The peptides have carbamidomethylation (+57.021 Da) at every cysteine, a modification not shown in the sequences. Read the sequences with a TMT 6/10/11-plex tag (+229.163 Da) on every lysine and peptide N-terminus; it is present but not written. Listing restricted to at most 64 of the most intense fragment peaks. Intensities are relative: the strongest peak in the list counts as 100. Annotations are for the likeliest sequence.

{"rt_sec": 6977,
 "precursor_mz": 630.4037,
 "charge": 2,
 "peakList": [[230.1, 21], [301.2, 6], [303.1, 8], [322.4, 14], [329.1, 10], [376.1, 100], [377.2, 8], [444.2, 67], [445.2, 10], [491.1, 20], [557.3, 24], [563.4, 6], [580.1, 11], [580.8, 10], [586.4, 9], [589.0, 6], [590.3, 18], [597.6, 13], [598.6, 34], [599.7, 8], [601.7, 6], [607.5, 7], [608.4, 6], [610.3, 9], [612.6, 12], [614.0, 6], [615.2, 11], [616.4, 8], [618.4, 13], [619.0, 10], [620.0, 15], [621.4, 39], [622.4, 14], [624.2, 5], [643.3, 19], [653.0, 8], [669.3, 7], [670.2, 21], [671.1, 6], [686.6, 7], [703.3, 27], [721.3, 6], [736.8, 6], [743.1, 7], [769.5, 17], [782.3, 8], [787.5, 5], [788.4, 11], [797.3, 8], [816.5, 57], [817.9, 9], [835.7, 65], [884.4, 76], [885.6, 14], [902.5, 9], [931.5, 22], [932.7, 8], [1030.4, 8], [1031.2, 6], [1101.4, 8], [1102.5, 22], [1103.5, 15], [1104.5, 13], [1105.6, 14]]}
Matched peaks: y1 at 376.1 | y2 at 491.1 | y3 at 590.3 | y4 at 703.3 | y5 at 816.5 | y6 at 931.5 | b1 at 329.1 | b2 at 444.2 | b3 at 557.3 | b4 at 670.2 | b5 at 769.5 | b6 at 884.4 | a1 at 301.2 | parent-H2O++ at 621.4 | y1 iso1 at 377.2 | b2 iso1 at 445.2 | b4 iso1 at 671.1
Call: VDILVDK
Confidence: secure
Modifications: only the fixed ones
Formula: C52[13C]8H104N10[15N]2O16
Precursor mass error: +2.1 ppm
Explained intensity: 49%
Taxon: Mus musculus

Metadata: The study's record names Homo sapiens and Mus musculus. The sample: material: hippocampus; tmt channels: Ubqln2 knockout and wild type littermates mixed; method: TMT10-plex SPS-MS3, Orbitrap Fusion; fraction: 10. Protease: trypsin. Fragmentation = CID. Expect fragment mass errors of up to 0.5 m/z.